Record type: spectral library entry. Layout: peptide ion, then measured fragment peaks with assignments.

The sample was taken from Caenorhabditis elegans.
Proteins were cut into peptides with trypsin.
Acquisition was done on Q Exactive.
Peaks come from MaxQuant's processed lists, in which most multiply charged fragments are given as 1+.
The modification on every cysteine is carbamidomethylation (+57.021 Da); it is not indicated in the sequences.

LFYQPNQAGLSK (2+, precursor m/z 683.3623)
147.112 6 y1
149.045 6
152.057 100
157.097 3
159.090 3
167.056 5
174.160 5
181.097 7
186.088 4
193.097 5
201.123 4
222.085 3
225.042 10
233.165 35 a2
234.145 3 y2
239.094 24
241.092 5
243.086 3
246.156 6
261.159 26 b2
292.129 15
301.059 5
306.053 3
312.049 3
404.249 4 y4
424.222 6 b3
462.753 3 y9-H2O++
532.293 22
560.279 36
603.330 53
639.794 6
659.343 10
814.440 83 y8
822.417 6
834.380 5
925.474 4 y9-NH3
1048.462 4
1105.561 7 y10
1409.581 4
Confidence: very strong

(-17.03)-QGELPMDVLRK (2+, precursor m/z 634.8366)
147.113 3 y1
152.056 3
157.133 19
159.074 1
175.119 3
185.092 2
185.128 8
197.128 3
201.106 6 internal PM-CO
201.122 2
205.100 1
215.140 4
228.133 3
229.100 1 internal PM
238.275 1
267.133 2
272.133 1
289.161 1
292.130 2
298.104 10 b3
303.212 2 y2
329.182 3
344.127 7 internal PMD
365.182 2
383.196 4
402.245 2
416.294 2 y3
486.288 2 y8++
490.311 1
515.364 4 y4
535.872 1
549.315 9
560.285 1
602.764 9
603.274 2
620.350 1
621.342 1
630.399 11 y5
691.791 1
730.392 4
761.432 8 y6
791.417 7
792.418 11
798.487 6
858.486 100 y7
939.491 6
996.513 4
1083.542 18
1268.667 27 p
1297.683 1
Confidence: very strong

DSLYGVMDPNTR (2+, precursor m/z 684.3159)
141.065 6
143.821 5
147.112 31
152.056 28
157.133 11
159.091 41
167.054 5
174.160 10
175.120 14 y1
219.149 10
234.145 15
239.094 18
247.144 9
248.596 4
292.973 5
298.139 40 b3-H2O
316.149 5 b3
324.268 5
345.173 5
355.069 9
359.028 33
429.088 24
487.261 100 y4
552.269 6
553.261 8
560.282 12
591.830 58
601.307 5
602.280 6 y5
646.320 10
666.832 6
733.328 21 y6
747.370 32
889.419 39 y8
933.447 9
949.505 6
996.425 7
1052.476 11 y9
1121.532 8
1141.549 13
Confidence: very strong

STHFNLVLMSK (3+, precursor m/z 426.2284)
147.113 66 y1
158.838 6
159.091 43
159.114 6
169.133 18
170.058 8
175.119 37
197.129 8
213.159 9 internal LV
215.138 18
216.135 17 y2-H2O
234.145 99 y2
239.639 7 y4++
245.132 10 internal LM
260.198 6
273.646 7
304.162 8
326.144 13 b3
328.162 19
336.677 31
365.184 43 y3
441.188 7
442.065 8
478.268 100 y4
497.686 7
514.235 27
518.262 22
577.335 11 y5
582.782 13
587.259 43 b5
609.393 7
657.337 11
665.366 9
700.341 56 b6
993.622 13
1253.141 7
Confidence: very strong

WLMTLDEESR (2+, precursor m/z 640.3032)
140.926 4
143.118 5
147.112 6
152.056 7
159.092 25 W immonium
167.714 4
170.059 5
175.118 5 y1
200.143 10
255.149 51
272.175 81 a2
300.170 21 b2
324.319 4
325.859 4
330.159 4
520.232 7 y4
589.296 6
635.261 12 y5
748.344 8 y6
756.720 5
849.399 34 y7
980.436 100 y8
Confidence: very strong